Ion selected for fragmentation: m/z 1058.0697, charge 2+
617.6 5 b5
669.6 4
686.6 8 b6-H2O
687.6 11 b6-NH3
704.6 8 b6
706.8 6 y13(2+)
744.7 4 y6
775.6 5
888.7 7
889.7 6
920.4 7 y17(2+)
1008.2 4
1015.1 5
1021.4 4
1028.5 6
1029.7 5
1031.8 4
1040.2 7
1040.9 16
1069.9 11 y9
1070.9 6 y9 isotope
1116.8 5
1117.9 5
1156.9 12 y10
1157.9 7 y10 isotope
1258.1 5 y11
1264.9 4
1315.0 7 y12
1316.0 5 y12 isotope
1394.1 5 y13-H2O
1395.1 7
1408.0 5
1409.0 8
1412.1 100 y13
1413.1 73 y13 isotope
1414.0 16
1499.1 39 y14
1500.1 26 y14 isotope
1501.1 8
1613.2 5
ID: YLLNLSPGTSPLDELQINK
Probability: 99%
PTMs: none
Chemical formula: C95H155N23O31
Monoisotopic mass: 2114.1259 Da
Intensity explained: 72%
Cleavages seen: 8 of 18
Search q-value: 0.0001
Neutral mass: 2114.125 Da
Order taken from the database: Y1-L2, L3-L5, P11-D13, E14-K19

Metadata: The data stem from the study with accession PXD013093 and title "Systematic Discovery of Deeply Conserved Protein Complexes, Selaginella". In terms of species, the sample is from Selaginella moellendorffii. Conditions of this sample: run type: fraction series; material: green tissue; extract: native protein extract, size exclusion chromatography; fraction: SEC fraction 20. Digestion was done with trypsin. Analysis was carried out on Orbitrap Fusion Lumos. Expect fragment mass errors of up to 0.5 m/z.